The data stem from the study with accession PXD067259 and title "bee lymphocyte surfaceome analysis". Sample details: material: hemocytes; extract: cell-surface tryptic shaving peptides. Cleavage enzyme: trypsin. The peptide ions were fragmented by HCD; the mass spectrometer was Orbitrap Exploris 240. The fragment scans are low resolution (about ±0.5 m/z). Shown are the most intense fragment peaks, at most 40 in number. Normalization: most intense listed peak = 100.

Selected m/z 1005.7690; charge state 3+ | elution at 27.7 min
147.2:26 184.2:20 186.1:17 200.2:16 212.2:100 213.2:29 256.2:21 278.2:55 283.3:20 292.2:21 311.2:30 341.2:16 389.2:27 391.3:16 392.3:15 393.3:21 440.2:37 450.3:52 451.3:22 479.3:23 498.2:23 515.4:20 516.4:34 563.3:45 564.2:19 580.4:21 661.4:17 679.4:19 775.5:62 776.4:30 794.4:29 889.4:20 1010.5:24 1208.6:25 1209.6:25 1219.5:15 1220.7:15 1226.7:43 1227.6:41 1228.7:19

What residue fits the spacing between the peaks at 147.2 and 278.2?
Gap 131.0: methionine (M), residue mass 131.0.

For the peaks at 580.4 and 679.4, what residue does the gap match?
The spacing of 99.0 matches valine (V), whose residue mass is 99.1.

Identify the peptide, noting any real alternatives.
NINHTVDSESEPNVEMTNDNPDIGDMK
Match confidence: secure

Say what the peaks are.
y7 at 775.5; y2 at 278.2; y4 at 450.3; y5 at 563.3; b11 at 1226.7; b11 M+1 at 1227.6; y7 M+1 at 776.4; b7 at 794.4; y1 at 147.2; b11-H2O at 1208.6; b9 at 1010.5; b4 at 479.3; y3 at 393.3; b5 at 580.4; y8 at 889.4; y5 M+1 at 564.2; b6 at 679.4; b6-H2O or y6-NH3 at 661.4; a2 at 200.2; y11 at 1219.5